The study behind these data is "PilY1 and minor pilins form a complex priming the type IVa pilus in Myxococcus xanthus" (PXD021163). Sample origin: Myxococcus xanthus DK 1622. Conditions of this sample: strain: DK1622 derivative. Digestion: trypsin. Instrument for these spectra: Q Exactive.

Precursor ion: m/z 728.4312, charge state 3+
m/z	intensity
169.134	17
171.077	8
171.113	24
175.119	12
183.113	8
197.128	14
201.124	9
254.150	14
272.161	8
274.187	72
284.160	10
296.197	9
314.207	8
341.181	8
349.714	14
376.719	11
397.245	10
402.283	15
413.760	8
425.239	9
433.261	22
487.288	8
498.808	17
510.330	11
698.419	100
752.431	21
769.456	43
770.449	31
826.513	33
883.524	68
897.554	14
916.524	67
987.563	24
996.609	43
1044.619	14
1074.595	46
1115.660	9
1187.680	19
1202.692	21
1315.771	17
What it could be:
1. KAVTSPVSLIISAFAPVLDVR: 0.99
PTMs: none
Molecular formula: C101H171N25O28
Calculated mass: 2182.2725 Da
Precursor mass error: -0.4 ppm
Intensity explained: 84%
Protein: Phosphoribosylformylglycinamidine synthase (purL, Q1D9V4)
Neutral mass: 2182.272 Da
Order not shown by the fragments: K1-S5, P6-S8, P16-D19
Fragment annotation:
169.134 internal PV-CO
171.113 internal AV
175.119 y1
183.113 b2-NH3
197.128 internal PV
201.124 internal VT
254.150 internal AVT-H2O
272.161 internal AVT
274.187 y2
284.160 b6-NH3++
296.197 internal SLI-H2O
314.207 internal SLI
349.714 y6++
376.719 b8-H2O++
397.245 internal PVSL
425.239 internal PVLD
433.261 b9-H2O++
487.288 b5
498.808 b10++
510.330 internal PVSLI
698.419 y6
752.431 b8-H2O
769.456 y7
770.449 b8
883.524 b9
916.524 y8
987.563 y9
996.609 b10
1074.595 y10
1187.680 y11